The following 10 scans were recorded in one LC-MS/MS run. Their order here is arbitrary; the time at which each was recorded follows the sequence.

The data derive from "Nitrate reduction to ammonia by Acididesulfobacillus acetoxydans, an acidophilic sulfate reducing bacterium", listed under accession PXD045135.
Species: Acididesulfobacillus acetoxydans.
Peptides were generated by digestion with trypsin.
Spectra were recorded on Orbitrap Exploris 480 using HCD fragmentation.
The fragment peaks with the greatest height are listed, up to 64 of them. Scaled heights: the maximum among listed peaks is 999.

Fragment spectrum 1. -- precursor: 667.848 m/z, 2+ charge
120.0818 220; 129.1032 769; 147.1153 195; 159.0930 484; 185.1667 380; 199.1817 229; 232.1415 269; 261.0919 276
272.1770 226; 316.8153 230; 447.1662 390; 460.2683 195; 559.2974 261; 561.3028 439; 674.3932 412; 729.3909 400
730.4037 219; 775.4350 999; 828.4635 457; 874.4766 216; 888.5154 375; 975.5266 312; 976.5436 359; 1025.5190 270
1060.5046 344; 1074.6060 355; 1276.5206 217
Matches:
  MEWITLTIDGR (99%)
What each peak is: imm(W) (159.09), y2 (232.14), b2 (261.09), b3 (447.17), y5 (561.30), y6 (674.39), y7 (775.44), y8 (888.52), y9 (1074.61)
Retention time: 45.7 min

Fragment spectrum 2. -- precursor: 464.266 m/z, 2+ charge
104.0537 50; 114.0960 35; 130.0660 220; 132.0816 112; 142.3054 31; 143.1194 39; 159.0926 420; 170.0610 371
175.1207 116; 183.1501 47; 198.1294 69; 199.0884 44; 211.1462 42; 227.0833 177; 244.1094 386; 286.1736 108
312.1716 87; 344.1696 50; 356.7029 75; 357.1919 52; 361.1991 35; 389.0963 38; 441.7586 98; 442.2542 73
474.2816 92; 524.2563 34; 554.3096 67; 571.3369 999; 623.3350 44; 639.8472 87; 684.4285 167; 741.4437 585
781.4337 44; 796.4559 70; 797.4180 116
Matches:
  WGLPIWR (99%)
What each peak is: imm(W) (159.09), y1 (175.12), int(LP-CO) (183.15), int(LP) (211.15), b2 (244.11), y4^2 (286.17), y2-NH3 (344.17), b3 (357.19), y2 (361.20), y3 (474.28), y4-NH3 (554.31), y4 (571.34), y5 (684.43), y6 (741.44)
Retention time: 36.4 min

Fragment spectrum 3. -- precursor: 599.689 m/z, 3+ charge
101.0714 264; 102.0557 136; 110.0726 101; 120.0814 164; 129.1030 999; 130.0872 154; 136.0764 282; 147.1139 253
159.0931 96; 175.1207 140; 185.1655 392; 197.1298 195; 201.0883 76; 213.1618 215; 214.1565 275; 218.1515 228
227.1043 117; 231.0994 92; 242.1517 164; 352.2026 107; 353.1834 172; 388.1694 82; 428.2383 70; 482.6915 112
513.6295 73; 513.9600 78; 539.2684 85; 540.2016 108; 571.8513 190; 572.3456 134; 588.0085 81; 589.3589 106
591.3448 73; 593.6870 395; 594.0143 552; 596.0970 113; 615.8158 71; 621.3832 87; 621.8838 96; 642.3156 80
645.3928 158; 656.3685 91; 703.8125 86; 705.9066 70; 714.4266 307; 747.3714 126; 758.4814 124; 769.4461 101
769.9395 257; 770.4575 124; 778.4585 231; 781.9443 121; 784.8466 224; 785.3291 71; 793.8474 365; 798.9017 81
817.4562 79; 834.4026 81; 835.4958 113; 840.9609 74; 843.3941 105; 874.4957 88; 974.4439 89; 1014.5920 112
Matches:
  QLQWVKQQLAKVEAK (99%)
What each peak is: a1 (101.07), imm(E) (102.06), y1-H2O (129.10), y1-NH3 (130.09), y1 (147.11), imm(W) (159.09), int(EA) (201.09), a2 (214.16), y2 (218.15), b2 (242.15), b3-H2O (352.20), b3-NH3 (353.18), b4-NH3 (539.27), y10^2 (571.85), prec-H2O^3 (593.69), prec-NH3^3 (594.01), y11^2 (621.38), y11^2 isotope (621.88), y6 (645.39), y12-NH3^2 (705.91), y12^2 (714.43), y7 (758.48), y13-H2O^2 (769.45), y13-NH3^2 (769.94), y13^2 (778.46), b13-NH3^2 (781.94), b14-NH3^2 (817.46), y9 (1014.59)
Retention time: 24.9 min

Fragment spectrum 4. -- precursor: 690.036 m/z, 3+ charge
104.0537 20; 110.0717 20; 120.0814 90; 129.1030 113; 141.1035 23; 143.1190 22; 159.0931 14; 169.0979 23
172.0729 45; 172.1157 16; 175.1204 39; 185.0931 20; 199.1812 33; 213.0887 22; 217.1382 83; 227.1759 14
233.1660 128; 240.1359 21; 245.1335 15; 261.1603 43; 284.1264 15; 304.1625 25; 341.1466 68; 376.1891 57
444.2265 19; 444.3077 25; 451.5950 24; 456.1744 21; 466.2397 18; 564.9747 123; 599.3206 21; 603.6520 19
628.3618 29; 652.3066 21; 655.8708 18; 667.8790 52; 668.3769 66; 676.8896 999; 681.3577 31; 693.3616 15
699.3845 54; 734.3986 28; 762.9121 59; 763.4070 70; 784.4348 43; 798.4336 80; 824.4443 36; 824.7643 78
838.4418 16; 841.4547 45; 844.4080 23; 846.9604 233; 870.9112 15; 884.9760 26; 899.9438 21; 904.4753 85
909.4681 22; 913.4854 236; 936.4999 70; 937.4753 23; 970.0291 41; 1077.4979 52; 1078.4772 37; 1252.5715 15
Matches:
  LFDPAGDPPTLLQSGDRIR (99%)
What each peak is: imm(F) (120.08), int(PA-CO) (141.10), int(PA) (169.10), y1 (175.12), int(DP-CO) (185.09), int(LL-CO) (199.18), int(DP) (213.09), int(LL) (227.18), a2 (233.17), b2 (261.16), int(DPA) (284.13), int(DPAG) (341.15), b3 (376.19), y3 (444.31), y16^3 (564.97), y11^2 (628.36), y12-H2O^2 (667.88), y12-NH3^2 (668.38), y12^2 (676.89), y13^2 (734.40), y14^2 (762.91), y14^2 isotope (763.41), y15^2 (798.43), y16-NH3^2 (838.44), y16^2 (846.96), y17^2 (904.48)
Retention time: 28.2 min

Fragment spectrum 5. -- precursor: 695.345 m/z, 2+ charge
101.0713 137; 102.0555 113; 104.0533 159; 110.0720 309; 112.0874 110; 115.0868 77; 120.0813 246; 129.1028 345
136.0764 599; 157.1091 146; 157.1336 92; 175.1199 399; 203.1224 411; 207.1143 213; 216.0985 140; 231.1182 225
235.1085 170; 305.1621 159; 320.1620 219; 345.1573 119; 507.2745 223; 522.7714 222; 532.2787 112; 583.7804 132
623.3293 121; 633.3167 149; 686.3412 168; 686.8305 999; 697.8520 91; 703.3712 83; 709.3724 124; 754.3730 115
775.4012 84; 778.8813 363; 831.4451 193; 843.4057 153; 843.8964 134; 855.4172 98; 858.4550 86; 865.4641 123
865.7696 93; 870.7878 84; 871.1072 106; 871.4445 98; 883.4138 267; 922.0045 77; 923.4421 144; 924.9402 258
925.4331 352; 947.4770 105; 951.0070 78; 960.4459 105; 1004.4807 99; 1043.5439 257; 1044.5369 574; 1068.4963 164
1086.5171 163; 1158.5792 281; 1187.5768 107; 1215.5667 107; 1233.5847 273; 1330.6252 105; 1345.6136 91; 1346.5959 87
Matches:
  RFYGVMEGQFR (99%)
What each peak is: imm(Q) (101.07), imm(E) (102.06), imm(M) (104.05), imm(R-NH3) (112.09), imm(F) (120.08), imm(Y) (136.08), y1-H2O (157.11), y1 (175.12), y2-NH3 (305.16), int(YGV) (320.16), y4 (507.27), b5 (623.33), prec-H2O^2 (686.34), prec-NH3^2 (686.83), b6 (754.37), a7 (855.42), b7 (883.41), y8 (923.44), b9 (1068.50), y9 (1086.52), a10 (1187.58), b10 (1215.57), y10 (1233.58)
Retention time: 24.9 min

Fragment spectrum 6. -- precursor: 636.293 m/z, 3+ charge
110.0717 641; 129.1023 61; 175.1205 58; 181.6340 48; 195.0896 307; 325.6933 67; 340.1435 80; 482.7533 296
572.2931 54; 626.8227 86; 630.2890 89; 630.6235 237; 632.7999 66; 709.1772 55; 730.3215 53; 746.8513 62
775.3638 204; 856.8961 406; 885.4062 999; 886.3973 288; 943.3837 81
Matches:
  HGYGNNGQDQGEGVRYR (99%)
What each peak is: imm(H) (110.07), y1 (175.12), b2 (195.09), y5^2 (325.69), b3-H2O (340.14), y8^2 (482.75), prec-H2O^3 (630.29), prec-NH3^3 (630.62), y11^2 (632.80), y13^2 (746.85), y14^2 (775.36), y15^2 (856.90), y16^2 (885.41), b9 (943.38)
Retention time: 7.2 min

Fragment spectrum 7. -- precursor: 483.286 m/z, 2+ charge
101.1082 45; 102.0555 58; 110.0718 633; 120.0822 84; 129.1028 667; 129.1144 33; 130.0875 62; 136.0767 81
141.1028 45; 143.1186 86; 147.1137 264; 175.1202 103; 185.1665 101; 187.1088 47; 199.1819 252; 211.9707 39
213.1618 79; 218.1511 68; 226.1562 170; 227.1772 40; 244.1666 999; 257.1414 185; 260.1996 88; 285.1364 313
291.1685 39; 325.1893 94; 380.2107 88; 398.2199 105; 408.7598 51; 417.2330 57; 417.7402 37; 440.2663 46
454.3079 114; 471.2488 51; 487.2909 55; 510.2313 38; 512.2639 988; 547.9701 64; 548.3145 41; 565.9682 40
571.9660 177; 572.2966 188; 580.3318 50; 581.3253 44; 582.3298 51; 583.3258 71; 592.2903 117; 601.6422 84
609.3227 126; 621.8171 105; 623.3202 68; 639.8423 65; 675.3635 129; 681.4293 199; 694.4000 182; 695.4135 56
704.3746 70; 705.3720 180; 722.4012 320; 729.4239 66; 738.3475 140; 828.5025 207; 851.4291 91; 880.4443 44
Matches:
  HFLNPLPK (99%)
What each peak is: imm(K) (101.11), imm(H) (110.07), imm(F) (120.08), y1-H2O (129.10), y1-NH3 (130.09), y1 (147.11), y2-H2O (226.16), y2 (244.17), a2 (257.14), b2 (285.14), int(LNP) (325.19), b3-H2O (380.21), b3 (398.22), y4 (454.31), b4 (512.26), a5 (581.33), b5-NH3 (592.29), b5 (609.32), y6 (681.43), b6-NH3 (705.37), b6 (722.40), y7 (828.50)
Retention time: 16.5 min

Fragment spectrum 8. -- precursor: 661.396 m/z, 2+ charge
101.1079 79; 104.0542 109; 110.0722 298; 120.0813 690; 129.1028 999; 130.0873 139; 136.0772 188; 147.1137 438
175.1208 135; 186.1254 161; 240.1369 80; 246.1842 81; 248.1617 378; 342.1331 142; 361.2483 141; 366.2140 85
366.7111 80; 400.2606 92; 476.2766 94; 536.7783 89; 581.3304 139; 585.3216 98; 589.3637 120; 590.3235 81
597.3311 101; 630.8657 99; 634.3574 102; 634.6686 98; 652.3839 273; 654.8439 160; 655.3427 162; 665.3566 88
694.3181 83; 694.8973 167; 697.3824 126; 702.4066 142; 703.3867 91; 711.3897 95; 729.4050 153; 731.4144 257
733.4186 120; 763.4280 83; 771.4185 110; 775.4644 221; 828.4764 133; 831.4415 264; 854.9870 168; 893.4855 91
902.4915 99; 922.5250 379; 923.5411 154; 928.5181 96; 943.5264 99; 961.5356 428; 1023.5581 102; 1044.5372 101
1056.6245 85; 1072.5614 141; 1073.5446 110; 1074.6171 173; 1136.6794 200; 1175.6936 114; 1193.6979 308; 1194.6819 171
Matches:
  KGTLFSVLDLTK (99%)
What each peak is: a1 (101.11), imm(F) (120.08), y1-H2O (129.10), y1-NH3 (130.09), y1 (147.11), b2 (186.13), y2 (248.16), y3 (361.25), b4 (400.26), y4 (476.28), y5 (589.36), y11^2 (597.33), b6 (634.36), prec-H2O^2 (652.38), b7 (733.42), y7 (775.46), y8 (922.53), b9-H2O (943.53), b9 (961.54), b10-H2O (1056.62), b10 (1074.62), y10 (1136.68), b11 (1175.69), y11 (1193.70)
Retention time: 32.3 min

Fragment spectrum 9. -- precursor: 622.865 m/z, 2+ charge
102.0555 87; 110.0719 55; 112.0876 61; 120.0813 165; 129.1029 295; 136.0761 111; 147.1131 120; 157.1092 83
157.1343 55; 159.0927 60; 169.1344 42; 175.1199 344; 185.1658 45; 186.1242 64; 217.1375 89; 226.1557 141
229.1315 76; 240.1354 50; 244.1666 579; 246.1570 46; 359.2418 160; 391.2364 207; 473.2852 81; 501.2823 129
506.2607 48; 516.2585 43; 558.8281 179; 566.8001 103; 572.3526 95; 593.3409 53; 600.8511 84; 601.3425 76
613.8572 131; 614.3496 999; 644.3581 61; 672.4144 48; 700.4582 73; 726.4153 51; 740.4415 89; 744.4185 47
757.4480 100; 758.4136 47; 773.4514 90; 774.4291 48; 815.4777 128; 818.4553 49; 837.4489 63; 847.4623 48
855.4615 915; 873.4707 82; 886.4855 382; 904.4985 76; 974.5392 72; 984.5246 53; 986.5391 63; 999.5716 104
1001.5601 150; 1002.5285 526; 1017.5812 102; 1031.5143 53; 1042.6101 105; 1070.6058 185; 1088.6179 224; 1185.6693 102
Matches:
  RALMTALEIAR (99%)
What each peak is: imm(E) (102.06), imm(R-NH3) (112.09), y1-H2O (157.11), y1 (175.12), y2-NH3 (229.13), y2 (246.16), y3 (359.24), prec-H2O^2 (613.86), prec-NH3^2 (614.35), b6 (644.36), b7 (757.45), y7 (773.45), b8 (886.49), y8 (904.50), b9 (999.57), y9 (1017.58), a10 (1042.61), b10 (1070.61), y10 (1088.62)
Likely also present: LMWDKVGIQR (2+), giving y4 (473.29), y5 (572.35), y7 (815.48), y8 (1001.56)
Retention time: 23.3 min

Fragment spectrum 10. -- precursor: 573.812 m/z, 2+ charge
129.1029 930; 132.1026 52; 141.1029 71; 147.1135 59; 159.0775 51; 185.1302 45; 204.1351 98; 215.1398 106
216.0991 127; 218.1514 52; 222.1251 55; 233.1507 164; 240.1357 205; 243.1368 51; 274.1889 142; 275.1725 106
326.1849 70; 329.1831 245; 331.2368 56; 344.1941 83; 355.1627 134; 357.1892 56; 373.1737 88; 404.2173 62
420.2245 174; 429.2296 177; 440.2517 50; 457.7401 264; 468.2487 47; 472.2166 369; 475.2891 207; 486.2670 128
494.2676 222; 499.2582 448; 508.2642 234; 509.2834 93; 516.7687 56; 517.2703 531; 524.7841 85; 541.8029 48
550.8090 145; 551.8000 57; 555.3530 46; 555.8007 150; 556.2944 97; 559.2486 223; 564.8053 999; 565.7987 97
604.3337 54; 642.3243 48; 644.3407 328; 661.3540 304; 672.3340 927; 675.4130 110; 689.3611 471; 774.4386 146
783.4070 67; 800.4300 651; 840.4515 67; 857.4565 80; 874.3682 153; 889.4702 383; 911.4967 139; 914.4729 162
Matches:
  RAEDSLKGGTL (99%)
What each peak is: y1 (132.10), int(GT) (159.08), y2-H2O (215.14), int(GGT) (216.10), y2 (233.15), y4-H2O (329.18), int(KGGT) (344.19), b3 (357.19), b8-H2O^2 (420.22), b8^2 (429.23), b9^2 (457.74), b4 (472.22), y5 (475.29), b10-H2O^2 (499.26), b10^2 (508.26), b5 (559.25), prec-H2O^2 (564.81), a6 (644.34), b6 (672.33), y7 (675.41), b7-NH3 (783.41), b7 (800.43), b8 (857.46), b9 (914.47)
Retention time: 10.0 min